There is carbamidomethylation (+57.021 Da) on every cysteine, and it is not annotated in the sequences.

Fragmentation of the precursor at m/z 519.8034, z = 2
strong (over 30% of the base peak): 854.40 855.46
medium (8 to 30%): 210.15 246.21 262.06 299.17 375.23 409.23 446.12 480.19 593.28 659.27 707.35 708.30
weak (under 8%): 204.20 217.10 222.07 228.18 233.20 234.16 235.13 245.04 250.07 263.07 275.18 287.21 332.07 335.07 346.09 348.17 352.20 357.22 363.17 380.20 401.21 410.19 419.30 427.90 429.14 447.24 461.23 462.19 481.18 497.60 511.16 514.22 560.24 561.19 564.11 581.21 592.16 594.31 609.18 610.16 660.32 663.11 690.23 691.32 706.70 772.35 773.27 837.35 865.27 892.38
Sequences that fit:
1. AIFNLAYVK [firm]
Explained intensity: 54% | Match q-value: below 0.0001 | Order not fixed by the main ion series: A1-I2
Fragment ions:
  246.21 y2
  332.07 b3
  409.23 y3
  410.19 y3 isotope
  446.12 b4
  447.24 b4 isotope
  480.19 y4
  481.18 y4 isotope
  593.28 y5
  594.31 y5 isotope
  707.35 y6
  708.30 y6 isotope
  837.35 y7-NH3
  854.40 y7
  855.46 y7 isotope
  892.38 b8

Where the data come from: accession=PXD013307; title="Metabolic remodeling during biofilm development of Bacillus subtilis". Organism of origin: Bacillus subtilis subsp. subtilis NCIB 3610 = ATCC 6051 = DSM 10. Sample conditions: strain: NCIB 3610; material: pellicle biofilm cells; time: 32 h. The peptides come from proteins digested with trypsin. Fragmented using HCD. The fragment scans are low resolution (about ±0.5 m/z).